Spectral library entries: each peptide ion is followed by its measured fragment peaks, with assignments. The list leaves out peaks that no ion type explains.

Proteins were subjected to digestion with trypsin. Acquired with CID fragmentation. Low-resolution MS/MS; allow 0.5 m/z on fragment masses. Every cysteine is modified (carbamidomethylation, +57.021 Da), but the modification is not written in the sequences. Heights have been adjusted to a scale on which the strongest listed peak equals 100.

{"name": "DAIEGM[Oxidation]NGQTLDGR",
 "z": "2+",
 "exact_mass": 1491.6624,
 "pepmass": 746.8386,
 "mass": [347.15,460.12,561.22,562.07,615.30,633.18,654.01,729.28,737.95,860.43,932.29,1033.42,1064.28],
 "y": [13,8,17,8,15,13,29,100,35,7,14,7,13],
 "annotation": ["y3","y4","y5","y5 isotope","b6-H2O","b6","y12++","b7-H2O or y7-NH3","precursor-H2O++","y8","b9","b10","y10"]}
ID confidence: 0.99

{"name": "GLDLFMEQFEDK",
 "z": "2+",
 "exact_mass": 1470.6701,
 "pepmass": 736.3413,
 "mass": [286.06,538.11,666.30,677.18,727.30,795.21,926.25,927.18,1073.28,1074.27],
 "y": [47,55,69,60,79,58,88,63,100,51],
 "annotation": ["b3","y4","y5","b6","precursor-H2O++","y6","y7","y7 isotope","y8","y8 isotope"]}
ID confidence: 0.99

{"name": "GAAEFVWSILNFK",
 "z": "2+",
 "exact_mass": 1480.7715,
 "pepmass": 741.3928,
 "mass": [294.14,408.15,409.11,476.06,521.18,522.19,575.15,576.10,634.29,721.27,732.32,761.25,762.27,830.36,848.32,907.30,943.30,1006.41,1056.37,1074.33,1075.36,1153.42,1188.48],
 "y": [23,100,29,21,47,18,57,27,22,58,38,36,20,14,22,77,13,23,19,46,32,14,18],
 "annotation": ["y2","y3","y3 isotope","b5","y4","y4 isotope","b6","b6 isotope","y5","y6","precursor-H2O++","b7","b7 isotope","b8-H2O","b8","y7","b9-H2O","y8","b10-H2O","b10","b10 isotope","y9","b11"]}
ID confidence: 0.99

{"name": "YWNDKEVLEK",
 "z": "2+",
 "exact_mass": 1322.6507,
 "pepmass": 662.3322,
 "mass": [322.15,350.03,389.20,488.07,579.07,617.23,745.42,860.31,935.28,974.41,975.33,1177.34],
 "y": [23,36,16,51,44,39,23,16,28,100,76,22],
 "annotation": ["a2","b2","y3","y4","b4","y5","y6","y7","b7","y8","y8 isotope","b9"]}
ID confidence: 0.99